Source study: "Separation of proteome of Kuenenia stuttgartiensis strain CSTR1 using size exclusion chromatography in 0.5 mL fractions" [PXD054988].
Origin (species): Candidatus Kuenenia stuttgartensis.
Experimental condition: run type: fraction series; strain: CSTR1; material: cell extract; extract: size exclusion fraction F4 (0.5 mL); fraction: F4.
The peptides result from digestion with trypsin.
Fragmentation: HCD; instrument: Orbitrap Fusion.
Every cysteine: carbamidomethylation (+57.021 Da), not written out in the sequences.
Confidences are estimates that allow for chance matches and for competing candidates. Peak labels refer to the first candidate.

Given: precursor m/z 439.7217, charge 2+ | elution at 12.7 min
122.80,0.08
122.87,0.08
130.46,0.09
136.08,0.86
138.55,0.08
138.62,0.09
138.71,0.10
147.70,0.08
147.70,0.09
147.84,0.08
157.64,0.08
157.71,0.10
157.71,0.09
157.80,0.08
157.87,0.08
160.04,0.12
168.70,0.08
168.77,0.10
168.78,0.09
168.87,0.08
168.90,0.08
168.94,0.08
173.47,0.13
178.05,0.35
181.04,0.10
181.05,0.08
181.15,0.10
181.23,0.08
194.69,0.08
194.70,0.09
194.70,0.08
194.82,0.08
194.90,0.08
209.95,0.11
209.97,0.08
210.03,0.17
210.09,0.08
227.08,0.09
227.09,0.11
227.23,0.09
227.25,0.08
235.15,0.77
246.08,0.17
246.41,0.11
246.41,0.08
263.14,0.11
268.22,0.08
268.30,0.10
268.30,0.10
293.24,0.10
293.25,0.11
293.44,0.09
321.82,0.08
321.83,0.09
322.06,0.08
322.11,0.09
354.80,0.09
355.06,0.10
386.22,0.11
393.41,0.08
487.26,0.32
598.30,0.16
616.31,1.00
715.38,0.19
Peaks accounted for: Y immonium 136.08; a2 235.15; b2 263.14; y4 386.22; y5 487.26; y6-H2O 598.30; y6 616.31; y7 715.38
Best hit: YVETGGPR
Certainty: confident
Alternatives: none close
Molecular formula: C38H59N11O13
Precursor mass error: -0.6 ppm
Cleavages seen: 4 of 7
Protein: Exported protein (KsCSTR_00780, Q1PV56)
Taxon: Kuenenia stuttgartiensis
Precursor neutral mass: 877.429 Da
Stretches of unproven order: G5-R8